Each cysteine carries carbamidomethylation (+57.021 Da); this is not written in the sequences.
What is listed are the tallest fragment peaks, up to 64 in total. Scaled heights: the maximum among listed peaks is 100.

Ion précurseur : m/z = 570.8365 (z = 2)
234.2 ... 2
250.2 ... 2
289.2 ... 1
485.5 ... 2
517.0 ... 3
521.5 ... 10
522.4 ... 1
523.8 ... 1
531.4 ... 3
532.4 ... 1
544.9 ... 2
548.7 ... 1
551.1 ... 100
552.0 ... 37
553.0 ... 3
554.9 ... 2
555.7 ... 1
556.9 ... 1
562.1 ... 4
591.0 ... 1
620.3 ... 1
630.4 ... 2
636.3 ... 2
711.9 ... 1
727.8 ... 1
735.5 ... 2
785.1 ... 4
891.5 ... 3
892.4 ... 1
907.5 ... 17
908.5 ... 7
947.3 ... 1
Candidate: VK[+6.0201]GDVDASLPK[+6.0201]
Estimated probability: 0.99
Alternatives: none in contention
PTMs: a heavy SILAC label on K2 and a heavy SILAC label on K11; Chemical formula: C37[13C]12H85N13O17; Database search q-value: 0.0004; Protein match: AHNAK nucleoprotein (Ahnak, E9Q616); Protein positions: 4177-4187
Peaks accounted for:
b2: 234.2
y2: 250.2
y5 or y10++: 521.5
precursor-H2O++: 562.1
b6: 620.3
y7: 735.5
b9: 891.5
b9 M+1: 892.4
y9: 907.5
y9 M+1: 908.5

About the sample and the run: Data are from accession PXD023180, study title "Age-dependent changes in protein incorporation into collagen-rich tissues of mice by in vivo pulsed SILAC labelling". The material is from Mus musculus. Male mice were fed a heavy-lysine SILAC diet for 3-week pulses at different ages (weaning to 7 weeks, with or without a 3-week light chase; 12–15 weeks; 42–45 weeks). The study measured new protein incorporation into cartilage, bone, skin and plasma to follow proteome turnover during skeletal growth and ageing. Experimental condition: treatment: pulsed SILAC heavy lysine diet. Protease for the digest: trypsin. Fragment ions were generated by CID. Fragment tolerance: 0.5 m/z.